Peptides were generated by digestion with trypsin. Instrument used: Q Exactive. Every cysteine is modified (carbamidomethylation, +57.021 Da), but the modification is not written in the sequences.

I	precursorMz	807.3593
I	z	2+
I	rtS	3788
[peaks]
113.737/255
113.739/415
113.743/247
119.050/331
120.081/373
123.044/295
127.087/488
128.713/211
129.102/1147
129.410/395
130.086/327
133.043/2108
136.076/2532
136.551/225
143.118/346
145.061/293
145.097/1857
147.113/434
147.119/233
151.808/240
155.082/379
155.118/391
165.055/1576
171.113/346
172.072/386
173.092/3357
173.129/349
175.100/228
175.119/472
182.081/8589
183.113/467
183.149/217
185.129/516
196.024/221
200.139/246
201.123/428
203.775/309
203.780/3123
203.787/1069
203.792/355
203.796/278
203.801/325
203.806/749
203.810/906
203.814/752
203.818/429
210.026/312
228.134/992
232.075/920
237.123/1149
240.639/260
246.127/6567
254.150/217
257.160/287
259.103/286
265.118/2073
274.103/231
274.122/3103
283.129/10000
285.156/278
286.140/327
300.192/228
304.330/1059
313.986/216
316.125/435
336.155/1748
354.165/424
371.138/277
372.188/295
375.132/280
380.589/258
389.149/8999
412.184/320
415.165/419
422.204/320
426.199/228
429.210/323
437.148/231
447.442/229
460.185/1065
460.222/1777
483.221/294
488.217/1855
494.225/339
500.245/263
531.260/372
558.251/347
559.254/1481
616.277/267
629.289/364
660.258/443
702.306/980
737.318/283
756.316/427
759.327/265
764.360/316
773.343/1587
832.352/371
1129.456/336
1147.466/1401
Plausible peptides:
- CLDVAGSEGSGNIATY (99%)
Error: +0.1 ppm | Explained intensity: 67% | Bonds covered: 10 of 15 | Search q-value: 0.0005 | Observed mass: 1612.704 Da | Cleavage: one end was not made by the enzyme
Fragment ions: y1 at 182.081 | y2 at 283.129 | y3 at 354.165 | b2 at 274.122 | b3 at 389.149 | b4 at 488.217 | b5 at 559.254 | b6 at 616.277 | b8 at 832.352 | b12 at 1147.466 | y2-18 at 265.118 | y3-18 at 336.155 | y8-18 at 764.360 | b3-18 at 371.138 | b12-18 at 1129.456 | a1 at 133.043 | a2 at 246.127 | a4 at 460.222 | a5 at 531.260 | int. VA-28 at 143.118 | int. GS at 145.061 | int. AT-28 at 145.097 | int. AT-18 at 155.082 | int. VA at 171.113 | int. GN at 172.072 | int. AT at 173.092 | int. IA at 185.129 | int. NI-28 at 200.139 | int. NI at 228.134 | int. SGN at 259.103 | int. GSE at 274.103 | int. GNI at 285.156 | int. DVA at 286.140 | int. GSGN at 316.125 | int. SGNI at 372.188 | Imm-Y at 136.076